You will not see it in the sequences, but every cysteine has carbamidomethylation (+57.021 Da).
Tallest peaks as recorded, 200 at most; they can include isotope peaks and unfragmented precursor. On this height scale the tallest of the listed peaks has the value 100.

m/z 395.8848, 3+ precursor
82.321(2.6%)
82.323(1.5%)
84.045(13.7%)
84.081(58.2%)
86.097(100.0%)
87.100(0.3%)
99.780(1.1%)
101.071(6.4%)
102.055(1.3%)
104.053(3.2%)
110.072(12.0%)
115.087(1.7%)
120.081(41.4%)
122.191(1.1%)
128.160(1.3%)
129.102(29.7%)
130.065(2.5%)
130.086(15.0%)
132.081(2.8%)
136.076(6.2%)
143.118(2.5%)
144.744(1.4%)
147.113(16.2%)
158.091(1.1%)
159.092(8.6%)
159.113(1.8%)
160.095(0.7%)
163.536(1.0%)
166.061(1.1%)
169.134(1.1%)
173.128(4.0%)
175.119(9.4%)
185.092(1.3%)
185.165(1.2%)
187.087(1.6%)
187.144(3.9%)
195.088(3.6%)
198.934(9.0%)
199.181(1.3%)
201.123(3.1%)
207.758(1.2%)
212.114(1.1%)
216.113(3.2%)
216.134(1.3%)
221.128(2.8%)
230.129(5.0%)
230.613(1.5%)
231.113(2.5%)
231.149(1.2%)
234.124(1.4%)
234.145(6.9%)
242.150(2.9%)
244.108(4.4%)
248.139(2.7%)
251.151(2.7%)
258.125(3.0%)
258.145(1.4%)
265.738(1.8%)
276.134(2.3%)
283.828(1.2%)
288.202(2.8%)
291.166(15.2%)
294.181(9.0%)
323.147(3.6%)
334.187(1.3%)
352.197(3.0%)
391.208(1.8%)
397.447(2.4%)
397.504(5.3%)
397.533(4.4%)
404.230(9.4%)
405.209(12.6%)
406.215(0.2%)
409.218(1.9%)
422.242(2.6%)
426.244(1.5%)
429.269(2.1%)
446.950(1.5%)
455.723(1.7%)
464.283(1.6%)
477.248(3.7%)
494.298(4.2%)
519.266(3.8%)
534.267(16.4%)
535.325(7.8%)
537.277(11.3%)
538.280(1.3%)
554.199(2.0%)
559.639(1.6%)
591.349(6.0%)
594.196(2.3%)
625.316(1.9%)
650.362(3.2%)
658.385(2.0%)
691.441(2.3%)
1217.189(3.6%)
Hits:
#1 KKFTFGWGSK 99%
Error: -1.4 ppm; Explained intensity: 37%; Bond coverage: 6 of 9; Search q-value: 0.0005; Source protein: Neuroblast differentiation-associated protein AHNAK (A0A913KUR9); Taxon: Schistosoma mansoni; Measured neutral mass: 1184.633 Da; Order taken from the database: F3-F5
Annotated peaks:
y1 147.113
y2 234.145
y3 291.166
y4 477.248
y5 534.267
b2++ 129.102
y1-NH3 130.086
y2-H2O 216.134
y4-NH3++ 230.613
imm(K-NH3) 84.081
imm(F) 120.081
imm(W) 159.092
imm(W) 13C 160.095
Another precursor seems to contribute: TIHGQIIQFK, charge 3, m/z 395.56; its peaks: y2 294.181, b3 352.197, b4 409.218, y3 422.242, y4 535.325, b5 537.277, b6 650.362

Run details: Sampled organism(s): Schistosoma mansoni. The sample: material: esophageal fragment; time: adult, 45 days after mouse infection. The peptides result from digestion with trypsin.